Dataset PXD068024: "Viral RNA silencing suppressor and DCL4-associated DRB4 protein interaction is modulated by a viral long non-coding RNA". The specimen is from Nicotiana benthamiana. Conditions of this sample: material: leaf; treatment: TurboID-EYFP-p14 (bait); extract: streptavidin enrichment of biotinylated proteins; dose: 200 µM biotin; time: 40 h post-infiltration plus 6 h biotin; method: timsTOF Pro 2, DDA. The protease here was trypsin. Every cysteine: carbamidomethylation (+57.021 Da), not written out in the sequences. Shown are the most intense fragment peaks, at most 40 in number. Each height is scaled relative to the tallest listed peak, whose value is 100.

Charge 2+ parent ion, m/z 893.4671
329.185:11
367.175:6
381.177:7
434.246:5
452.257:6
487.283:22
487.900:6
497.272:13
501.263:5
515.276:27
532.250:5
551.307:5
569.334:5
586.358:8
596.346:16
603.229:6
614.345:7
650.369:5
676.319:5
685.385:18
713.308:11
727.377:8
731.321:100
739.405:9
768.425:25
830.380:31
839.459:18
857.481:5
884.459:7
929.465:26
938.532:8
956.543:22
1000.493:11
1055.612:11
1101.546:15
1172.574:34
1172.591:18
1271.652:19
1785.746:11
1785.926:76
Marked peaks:
731.321 y6
830.380 y7
929.465 y8
1000.493 y9
1101.546 y10
1172.574 y11
1271.652 y12
329.185 b4
515.276 b6
614.345 b7
685.385 b8
857.481 b10
956.543 b11
1055.612 b12
713.308 y6-H2O
497.272 b6-H2O
596.346 b7-H2O
768.425 b9-H2O
839.459 b10-H2O
938.532 b11-H2O
586.358 a7
884.459 precursor-H2O(2+)
1785.926 precursor
First choice: LGGTSVVATAVVPDDEQK (confidence 0.90)
Mods: none | Elemental formula: C76H128N20O29 | Intensity explained: 79% | Bonds covered: 8 of 17 | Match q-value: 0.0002